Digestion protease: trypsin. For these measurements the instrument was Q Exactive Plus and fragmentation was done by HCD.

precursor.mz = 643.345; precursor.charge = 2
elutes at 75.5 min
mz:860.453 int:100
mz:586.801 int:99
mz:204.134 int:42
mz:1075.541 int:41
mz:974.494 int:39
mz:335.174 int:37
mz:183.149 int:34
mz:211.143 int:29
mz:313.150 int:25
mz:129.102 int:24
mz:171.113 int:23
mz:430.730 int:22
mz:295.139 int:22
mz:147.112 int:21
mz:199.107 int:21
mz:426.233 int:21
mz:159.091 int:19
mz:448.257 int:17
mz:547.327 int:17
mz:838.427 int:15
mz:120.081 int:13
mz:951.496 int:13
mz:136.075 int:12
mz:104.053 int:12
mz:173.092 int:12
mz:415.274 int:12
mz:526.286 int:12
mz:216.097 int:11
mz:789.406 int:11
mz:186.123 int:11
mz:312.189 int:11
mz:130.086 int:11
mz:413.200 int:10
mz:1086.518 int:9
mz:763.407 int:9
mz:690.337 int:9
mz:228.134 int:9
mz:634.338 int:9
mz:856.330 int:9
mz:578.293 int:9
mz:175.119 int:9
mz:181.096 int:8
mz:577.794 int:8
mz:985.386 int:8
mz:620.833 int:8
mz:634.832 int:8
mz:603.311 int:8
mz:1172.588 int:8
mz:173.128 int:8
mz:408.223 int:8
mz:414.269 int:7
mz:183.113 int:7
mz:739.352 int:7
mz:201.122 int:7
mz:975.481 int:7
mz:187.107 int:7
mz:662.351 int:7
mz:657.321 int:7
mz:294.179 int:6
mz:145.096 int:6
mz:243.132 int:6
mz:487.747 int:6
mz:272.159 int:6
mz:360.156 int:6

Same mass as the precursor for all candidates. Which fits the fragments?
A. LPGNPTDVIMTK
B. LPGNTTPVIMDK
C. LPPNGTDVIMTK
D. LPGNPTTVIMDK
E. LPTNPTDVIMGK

E

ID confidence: very high, 99%
Peak assignments: 104.053 M immonium; 129.102 y1-H2O; 130.086 y1-NH3; 147.112 y1; 171.113 int(PT-CO); 181.096 int(PT-H2O); 183.149 a2; 186.123 y2-H2O; 187.107 y2-NH3; 199.107 int(PT); 204.134 y2; 211.143 b2; 216.097 int(TN); 294.179 b3-H2O; 295.139 int(PTN-H2O); 312.189 b3; 313.150 int(PTN); 335.174 y3; 408.223 b4-H2O; 413.200 int(PTDV); 426.233 b4; 430.730 y8(2+); 448.257 y4; 487.747 y9(2+); 526.286 int(PTDVI); 547.327 y5; 577.794 y11-H2O(2+); 578.293 y11-NH3(2+); 586.801 y11(2+); 634.338 parent-H2O(2+); 634.832 parent-NH3(2+); 657.321 int(PTDVIM); 662.351 y6; 739.352 b7; 763.407 y7; 838.427 b8; 860.453 y8; 974.494 y9; 1075.541 y10; 1172.588 y11